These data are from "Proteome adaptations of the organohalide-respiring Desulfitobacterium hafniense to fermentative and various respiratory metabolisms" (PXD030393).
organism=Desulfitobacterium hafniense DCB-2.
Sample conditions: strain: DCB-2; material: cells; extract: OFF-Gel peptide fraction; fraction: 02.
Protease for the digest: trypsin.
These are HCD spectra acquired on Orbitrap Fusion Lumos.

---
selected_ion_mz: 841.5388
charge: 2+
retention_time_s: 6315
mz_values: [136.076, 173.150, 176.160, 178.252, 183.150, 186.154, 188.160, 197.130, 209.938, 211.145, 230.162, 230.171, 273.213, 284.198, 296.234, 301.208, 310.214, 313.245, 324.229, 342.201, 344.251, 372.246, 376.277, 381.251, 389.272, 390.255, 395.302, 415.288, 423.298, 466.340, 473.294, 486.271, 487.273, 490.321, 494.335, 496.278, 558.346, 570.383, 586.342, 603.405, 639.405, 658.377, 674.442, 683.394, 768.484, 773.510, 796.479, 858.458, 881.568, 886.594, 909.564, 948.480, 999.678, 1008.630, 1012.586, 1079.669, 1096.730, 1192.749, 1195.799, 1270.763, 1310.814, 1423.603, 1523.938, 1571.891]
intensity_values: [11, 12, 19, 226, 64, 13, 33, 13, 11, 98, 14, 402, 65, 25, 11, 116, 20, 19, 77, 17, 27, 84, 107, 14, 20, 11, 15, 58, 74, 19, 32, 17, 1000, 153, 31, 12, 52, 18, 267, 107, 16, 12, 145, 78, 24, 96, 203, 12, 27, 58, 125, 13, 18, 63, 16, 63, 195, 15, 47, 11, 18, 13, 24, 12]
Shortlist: {"(+229.16)-AADVPIIVAINK(+229.16)": "99%"}
Precursor error: +5.1 ppm
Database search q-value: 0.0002
Residues the ladder does not order: none
Annotation:
* 376.277 = y1+
* 490.321 = y2+
* 603.405 = y3+
* 674.442 = y4+
* 773.510 = y5+
* 886.594 = y6+
* 999.678 = y7+
* 1096.730 = y8+
* 1195.799 = y9+
* 301.208 = b1+
* 372.246 = b2+
* 487.273 = b3+
* 586.342 = b4+
* 683.394 = b5+
* 796.479 = b6+
* 909.564 = b7+
* 1008.630 = b8+
* 1079.669 = b9+
* 1192.749 = b10+
* 473.294 = y2-NH3+
* 273.213 = a1+
* 344.251 = a2+
* 558.346 = a4+
* 768.484 = a6+
* 881.568 = a7+
* 183.150 = int PI-CO
* 197.130 = int VP
* 211.145 = int PI
* 284.198 = int IVA
* 310.214 = int VPI
* 324.229 = int PII
* 423.298 = int VPII
* 494.335 = int PIIVA
* 230.171 = cleaved tag